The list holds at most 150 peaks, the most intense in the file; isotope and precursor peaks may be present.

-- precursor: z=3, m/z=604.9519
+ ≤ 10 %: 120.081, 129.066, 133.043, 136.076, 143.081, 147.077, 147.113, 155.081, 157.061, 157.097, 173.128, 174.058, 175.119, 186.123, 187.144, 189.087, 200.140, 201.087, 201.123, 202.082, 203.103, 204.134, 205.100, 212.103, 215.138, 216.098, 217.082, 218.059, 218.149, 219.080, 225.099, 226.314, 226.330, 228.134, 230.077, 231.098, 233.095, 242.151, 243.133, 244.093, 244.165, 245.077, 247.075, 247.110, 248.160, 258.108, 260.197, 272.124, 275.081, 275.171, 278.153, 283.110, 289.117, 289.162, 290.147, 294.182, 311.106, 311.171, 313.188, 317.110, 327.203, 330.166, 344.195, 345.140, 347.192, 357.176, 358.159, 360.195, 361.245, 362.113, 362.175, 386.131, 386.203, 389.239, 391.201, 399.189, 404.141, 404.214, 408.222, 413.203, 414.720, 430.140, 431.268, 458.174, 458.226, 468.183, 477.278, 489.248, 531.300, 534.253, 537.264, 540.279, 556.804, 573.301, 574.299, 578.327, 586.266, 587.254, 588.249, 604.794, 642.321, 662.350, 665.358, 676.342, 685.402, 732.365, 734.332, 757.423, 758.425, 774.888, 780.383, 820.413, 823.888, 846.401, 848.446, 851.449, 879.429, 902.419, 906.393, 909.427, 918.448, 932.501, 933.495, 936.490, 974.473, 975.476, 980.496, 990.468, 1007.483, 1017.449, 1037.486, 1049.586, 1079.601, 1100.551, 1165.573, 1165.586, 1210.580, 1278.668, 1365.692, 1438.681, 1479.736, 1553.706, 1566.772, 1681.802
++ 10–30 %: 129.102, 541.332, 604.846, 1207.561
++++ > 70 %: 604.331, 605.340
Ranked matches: {"MDSNSLKQEDSTSSRK": "near certain, 99%"}
Formula: C70H121N23O31S; Calculated mass: 1811.8320 Da; Precursor mass error: +1.1 ppm; Protein match: G protein-regulated inducer of neurite outgrowth 1 (Gprin1, A0A8I6AJM0); Position in protein: 100-115; Taxon: Rattus norvegicus; Neutral mass: 1811.834 Da
Peak assignments:
mz,ion
129.10,y1-H2O
147.11,y1
219.08,a2
247.08,b2
430.14,b4-H2O
477.28,y4
578.33,y5
665.36,y6
774.89,y14-H2O++
780.38,y7
909.43,y8
1037.49,y9
1165.59,y10
1278.67,y11
1365.69,y12
1479.74,y13
1566.77,y14
1681.80,y15

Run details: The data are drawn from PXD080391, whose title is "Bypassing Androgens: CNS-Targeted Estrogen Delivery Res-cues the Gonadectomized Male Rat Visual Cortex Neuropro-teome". Taxonomy: Rattus norvegicus. Recorded for this sample: strain: Brown Norway; material: visual cortex; treatment: orchiectomy. Digested with trypsin. Which instrument? Orbitrap Exploris 480.